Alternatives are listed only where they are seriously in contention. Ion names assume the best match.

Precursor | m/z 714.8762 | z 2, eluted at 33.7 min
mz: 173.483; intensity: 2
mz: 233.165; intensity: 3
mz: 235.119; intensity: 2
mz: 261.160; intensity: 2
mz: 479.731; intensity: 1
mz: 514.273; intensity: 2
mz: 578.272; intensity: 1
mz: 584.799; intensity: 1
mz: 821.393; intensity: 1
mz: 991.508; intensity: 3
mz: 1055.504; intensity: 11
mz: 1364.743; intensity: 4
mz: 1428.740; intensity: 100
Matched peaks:
mz,ion
233.165,a2
261.160,b2
479.731,y7^2
514.273,y4-CH4SO
578.272,y4
584.799,y9^2
821.393,y6
991.508,y8-CH4SO
1055.504,y8
1428.740,p
Best hit: FLLPHKDQRQM(+15.99)
Probability: 0.99
PTMs: oxidation on M11
Formula: C63H101N19O17S
Calculated mass: 1427.7344 Da
Error: +2.4 ppm
Intensity explained: 94%
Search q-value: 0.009
From protein: FACT complex subunit SSRP1 (SSRP1, Q08945)
Organism: Homo sapiens
Measured neutral mass: 1427.738 Da
Stretches of unproven order: F1-L2, K6-D7, Q8-M11

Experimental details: The biological material was derived from Homo sapiens. Experimental condition: run type: fraction series; strain: SK-N-MC expressing HLA-A*02:01; material: cells; health: Ewing sarcoma; treatment: untreated; extract: HLA class I peptides (bb7.2 immunoprecipitation); fraction: 8. Protease digestion: not performed. The instrument used was Orbitrap Fusion.